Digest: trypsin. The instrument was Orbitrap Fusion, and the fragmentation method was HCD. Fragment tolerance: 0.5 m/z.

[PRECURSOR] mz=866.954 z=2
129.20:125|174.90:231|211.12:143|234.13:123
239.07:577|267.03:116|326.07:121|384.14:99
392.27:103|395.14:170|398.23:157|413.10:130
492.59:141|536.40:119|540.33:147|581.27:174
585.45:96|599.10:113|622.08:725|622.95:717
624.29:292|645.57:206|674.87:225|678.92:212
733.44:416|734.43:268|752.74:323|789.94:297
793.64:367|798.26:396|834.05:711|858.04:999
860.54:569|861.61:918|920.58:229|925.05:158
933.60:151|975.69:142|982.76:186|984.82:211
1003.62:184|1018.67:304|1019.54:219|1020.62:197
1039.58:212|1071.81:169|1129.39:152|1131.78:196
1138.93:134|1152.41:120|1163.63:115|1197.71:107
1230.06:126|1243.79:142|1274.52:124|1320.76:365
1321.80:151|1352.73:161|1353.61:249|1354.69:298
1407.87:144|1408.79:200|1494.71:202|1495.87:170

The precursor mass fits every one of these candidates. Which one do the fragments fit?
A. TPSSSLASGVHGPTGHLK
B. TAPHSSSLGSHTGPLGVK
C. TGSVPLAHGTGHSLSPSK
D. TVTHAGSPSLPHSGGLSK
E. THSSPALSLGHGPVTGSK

Which one? E, THSSPALSLGHGPVTGSK.

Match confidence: confident
Peak labels:
y1-18 129.20
a2 211.12
y2 234.13
b2 239.07
b3 326.07
y4 392.27
b4-18 395.14
b4 413.10
b6 581.27
b13^2 622.08
y7 645.57
precursor-18^2 858.04
b10-18 933.60
y11 1039.58
y12 1152.41
y14 1320.76
y14+i 1321.80
y15 1407.87
y16 1494.71
y16+i 1495.87